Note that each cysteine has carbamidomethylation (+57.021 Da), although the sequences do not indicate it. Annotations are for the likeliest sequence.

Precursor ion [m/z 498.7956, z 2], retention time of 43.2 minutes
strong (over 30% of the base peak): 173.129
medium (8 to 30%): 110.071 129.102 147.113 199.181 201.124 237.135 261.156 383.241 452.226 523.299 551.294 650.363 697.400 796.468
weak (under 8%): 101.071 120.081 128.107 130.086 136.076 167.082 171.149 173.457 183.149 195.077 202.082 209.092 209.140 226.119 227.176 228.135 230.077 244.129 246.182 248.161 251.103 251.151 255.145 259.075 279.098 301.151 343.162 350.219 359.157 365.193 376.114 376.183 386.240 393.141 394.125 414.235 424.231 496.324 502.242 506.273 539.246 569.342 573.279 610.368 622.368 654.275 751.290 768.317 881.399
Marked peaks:
* 110.071 = imm H
* 129.102 = y1-H2O
* 130.086 = y1-NH3
* 147.113 = y1
* 173.129 = a2
* 201.124 = b2
* 202.082 = int(SN)
* 209.140 = int(HV-CO)
* 228.135 = int(NI)
* 237.135 = int(HV)
* 246.182 = y2
* 251.151 = int(IH)
* 301.151 = int(VSN)
* 350.219 = int(IHV)
* 365.193 = int(NIH)
* 383.241 = y3
* 414.235 = int(VSNI)
* 452.226 = int(SNIH)
* 496.324 = y4
* 610.368 = y5
* 697.400 = y6
* 796.468 = y7
Putative peptide: TVVSNIHVK, 99%
Monoisotopic mass: 995.5764 Da | Mass error: +0.3 ppm | Explained intensity: 60% | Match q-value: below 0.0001 | Protein: Ethanolamine ammonia-lyase small subunit (eutC, Q8RH35) | Protein positions: 257-265 | Protein's organism: Fusobacterium nucleatum | Precursor neutral mass: 995.577 Da
Probably mixed in: LLNDYDNK [z=2] - b2 227.176, y2 261.156, y3 376.183, y4 539.246, y5 654.275, y6 768.317, y7 881.399

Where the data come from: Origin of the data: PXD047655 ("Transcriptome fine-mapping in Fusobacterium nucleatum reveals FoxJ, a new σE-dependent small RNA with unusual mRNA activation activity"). Derived from Fusobacterium nucleatum subsp. nucleatum ATCC 23726. The protease here was trypsin. Note that the data were acquired on Orbitrap Fusion with HCD fragmentation.